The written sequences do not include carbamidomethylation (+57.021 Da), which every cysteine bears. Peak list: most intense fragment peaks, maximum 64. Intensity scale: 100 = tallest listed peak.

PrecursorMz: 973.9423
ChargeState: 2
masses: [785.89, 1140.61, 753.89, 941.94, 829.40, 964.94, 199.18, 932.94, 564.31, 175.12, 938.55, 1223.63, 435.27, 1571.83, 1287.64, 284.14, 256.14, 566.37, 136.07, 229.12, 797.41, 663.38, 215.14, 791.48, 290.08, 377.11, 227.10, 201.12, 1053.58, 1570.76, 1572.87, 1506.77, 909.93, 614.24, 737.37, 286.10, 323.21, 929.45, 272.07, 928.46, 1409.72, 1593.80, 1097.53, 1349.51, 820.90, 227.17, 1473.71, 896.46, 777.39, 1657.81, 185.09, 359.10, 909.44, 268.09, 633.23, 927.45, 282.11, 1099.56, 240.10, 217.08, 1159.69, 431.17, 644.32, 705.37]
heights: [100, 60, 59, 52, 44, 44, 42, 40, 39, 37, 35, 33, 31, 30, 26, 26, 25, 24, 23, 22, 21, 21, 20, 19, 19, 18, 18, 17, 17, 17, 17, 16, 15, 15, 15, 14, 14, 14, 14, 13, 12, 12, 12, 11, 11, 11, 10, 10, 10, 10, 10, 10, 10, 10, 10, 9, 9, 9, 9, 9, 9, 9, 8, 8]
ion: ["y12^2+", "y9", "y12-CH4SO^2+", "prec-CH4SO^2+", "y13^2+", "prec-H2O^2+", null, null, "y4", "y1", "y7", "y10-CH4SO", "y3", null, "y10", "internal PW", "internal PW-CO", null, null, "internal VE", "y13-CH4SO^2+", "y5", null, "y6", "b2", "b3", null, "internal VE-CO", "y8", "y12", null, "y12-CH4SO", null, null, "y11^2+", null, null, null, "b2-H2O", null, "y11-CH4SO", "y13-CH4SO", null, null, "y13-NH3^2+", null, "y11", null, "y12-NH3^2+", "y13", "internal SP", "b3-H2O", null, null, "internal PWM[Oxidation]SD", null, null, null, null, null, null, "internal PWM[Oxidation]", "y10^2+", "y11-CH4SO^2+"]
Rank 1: ECSPWM[Oxidation]SDFKVEFLR
ID confidence: almost certain
Modifications: oxidation on M6
Elemental formula: C87H127N21O26S2
Theoretical neutral mass: 1945.8703 Da
Precursor mass error: -0.1 ppm
Protein match: DNA-dependent protein kinase catalytic subunit (PRKDC, P78527)
Location: 3682-3696
Taxon: Homo sapiens
Precursor neutral mass: 1945.870 Da
Order not shown by the fragments: E1-C2, F13-L14

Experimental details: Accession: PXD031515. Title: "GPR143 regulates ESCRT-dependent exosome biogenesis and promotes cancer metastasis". Origin (species): Homo sapiens. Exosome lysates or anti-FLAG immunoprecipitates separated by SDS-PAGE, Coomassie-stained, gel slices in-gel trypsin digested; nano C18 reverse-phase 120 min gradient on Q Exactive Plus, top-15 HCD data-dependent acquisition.